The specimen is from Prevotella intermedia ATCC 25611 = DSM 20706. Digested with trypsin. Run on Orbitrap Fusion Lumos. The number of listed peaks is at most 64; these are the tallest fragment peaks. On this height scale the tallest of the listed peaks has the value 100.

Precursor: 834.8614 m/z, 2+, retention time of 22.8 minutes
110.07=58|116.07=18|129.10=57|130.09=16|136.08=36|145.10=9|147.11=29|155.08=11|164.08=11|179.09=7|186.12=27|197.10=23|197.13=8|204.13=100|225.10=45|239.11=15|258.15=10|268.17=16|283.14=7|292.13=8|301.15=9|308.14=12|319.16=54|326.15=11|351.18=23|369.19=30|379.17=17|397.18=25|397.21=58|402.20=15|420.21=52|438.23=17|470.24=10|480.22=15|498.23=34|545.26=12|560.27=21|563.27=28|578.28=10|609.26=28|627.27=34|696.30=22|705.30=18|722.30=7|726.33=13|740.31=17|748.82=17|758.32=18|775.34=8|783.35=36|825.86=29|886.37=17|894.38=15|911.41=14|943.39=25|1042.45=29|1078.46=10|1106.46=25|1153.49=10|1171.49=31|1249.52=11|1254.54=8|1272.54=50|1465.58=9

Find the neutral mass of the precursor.
Subtract 1.00728 from the m/z and multiply the result by 2: 1667.708 Da.

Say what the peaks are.
147.11: y1, 204.13: y2, 319.16: y3, 420.21: y4, 563.27: y5, 726.33: y6, 783.35: y7, 911.41: y8, 1042.45: y9, 1171.49: y10, 1272.54: y11, 705.30: y12++, 748.82: y13++, 397.18: b4, 498.23: b5, 627.27: b6, 758.32: b7, 886.37: b8, 943.39: b9, 1106.46: b10, 1249.52: b11, 1465.58: b13, 129.10: y1-H2O, 130.09: y1-NH3, 186.12: y2-H2O, 301.15: y3-H2O, 402.20: y4-H2O, 545.26: y5-H2O, 894.38: y8-NH3, 1153.49: y10-H2O, 1254.54: y11-H2O, 696.30: y12-H2O++, 155.08: b2-H2O, 379.17: b4-H2O, 480.22: b5-H2O, 609.26: b6-H2O, 145.10: a2, 369.19: a4, 470.24: a5, 1078.46: a10, 825.86: p-H2O++, 197.10: internal SH-CO, 225.10: internal SH, 239.11: internal HT, 308.14: internal TSH-H2O, 326.15: internal TSH, 110.07: imm. H, 136.08: imm. Y

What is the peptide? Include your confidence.
ATSHTEMQGYE[Methyl]TDGK (90%)

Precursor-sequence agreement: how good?
m/z calculated: 834.8621. Resulting error: -0.9 ppm.

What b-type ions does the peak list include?
b4, b5, b6, b7, b8, b9, b10, b11 and b13.